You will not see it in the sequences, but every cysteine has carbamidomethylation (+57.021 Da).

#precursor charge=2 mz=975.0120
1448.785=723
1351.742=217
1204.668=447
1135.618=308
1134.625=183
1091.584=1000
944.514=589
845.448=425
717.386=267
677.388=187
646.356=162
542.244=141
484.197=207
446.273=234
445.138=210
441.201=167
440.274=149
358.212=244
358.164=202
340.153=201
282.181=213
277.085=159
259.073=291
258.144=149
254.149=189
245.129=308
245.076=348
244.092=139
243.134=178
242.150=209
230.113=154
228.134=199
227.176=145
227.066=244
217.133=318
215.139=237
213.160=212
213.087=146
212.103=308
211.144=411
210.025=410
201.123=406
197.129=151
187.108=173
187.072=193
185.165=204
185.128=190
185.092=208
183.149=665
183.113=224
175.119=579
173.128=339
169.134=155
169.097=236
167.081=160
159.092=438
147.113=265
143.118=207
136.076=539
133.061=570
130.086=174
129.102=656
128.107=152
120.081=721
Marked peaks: 1091.584 = y10; 1448.785 = y13; 120.081 = F immonium; 944.514 = y9; 175.119 = y1; 1204.668 = y11; 845.448 = y8; 201.123 = b2; 173.128 = a2; 717.386 = y7; 358.212 = y3-17; 446.273 = y4; 183.113 = b2-18; 1351.742 = y12; 254.149 = b3-18; 646.356 = y6
Putative peptide: VTADNPFLFVQAAEASIR
How sure: 99%
Precursor mass error: +2.1 ppm; Matched intensity: 36%; Bond coverage: 11 of 17; Source protein: Cytidylyltransferase domain protein (TDE_1917, Q73LE8); Species: Treponema denticola; Order not fixed by the main ion series: V1-T2, A3-N5, A13-E14, A15-I17

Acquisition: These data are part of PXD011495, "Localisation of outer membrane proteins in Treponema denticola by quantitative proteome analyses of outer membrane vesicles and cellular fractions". The material is from Treponema denticola ATCC 35405. Digestion enzyme: trypsin. Instrument = Q Exactive.